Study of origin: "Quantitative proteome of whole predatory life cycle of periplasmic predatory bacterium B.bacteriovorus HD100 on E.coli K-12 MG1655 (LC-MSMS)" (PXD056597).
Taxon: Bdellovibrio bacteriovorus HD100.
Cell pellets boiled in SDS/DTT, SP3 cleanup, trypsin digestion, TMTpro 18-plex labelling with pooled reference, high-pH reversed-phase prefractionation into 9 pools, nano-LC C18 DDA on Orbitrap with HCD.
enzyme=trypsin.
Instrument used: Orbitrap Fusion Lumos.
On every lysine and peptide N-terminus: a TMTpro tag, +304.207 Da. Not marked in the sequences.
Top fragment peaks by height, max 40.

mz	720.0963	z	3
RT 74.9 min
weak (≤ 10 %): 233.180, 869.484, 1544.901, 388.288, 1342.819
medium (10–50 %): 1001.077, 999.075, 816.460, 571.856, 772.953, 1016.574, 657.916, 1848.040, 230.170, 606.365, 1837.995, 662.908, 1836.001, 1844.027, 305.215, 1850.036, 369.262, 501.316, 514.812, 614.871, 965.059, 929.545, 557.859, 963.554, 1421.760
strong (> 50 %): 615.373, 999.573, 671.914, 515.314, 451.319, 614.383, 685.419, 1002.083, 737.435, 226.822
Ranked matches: {"KYEISLMAYK": "secure"}
Elemental formula: C82[13C]21H167N15[15N]6O25S
Monoisotopic mass: 2157.2689 Da
Mass error: -0.9 ppm
Share of listed intensity explained: 58%
Bond coverage: 8 of 9
From protein: Probable O-linked GlcNAc transferase (Bd3840, Q6MGT2)
Species: Bdellovibrio bacteriovorus
Precursor neutral mass: 2157.267 Da
Order not fixed by the main ion series: Y2-E3
Assigned peaks: b5^2 615.373 | b6^2 671.914 | b3^2 515.314 | y1 451.319 | y2 614.383 | y3 685.419 | b7^2 737.435 | y4 816.460 | b4^2 571.856 | b8^2 772.953 | y6 1016.574 | b5-H2O^2 606.365 | b6-H2O^2 662.908 | cleaved tag 305.215 | b1^2 369.262 | y5 929.545 | y9 1421.760 | b8 1544.901 | b6 1342.819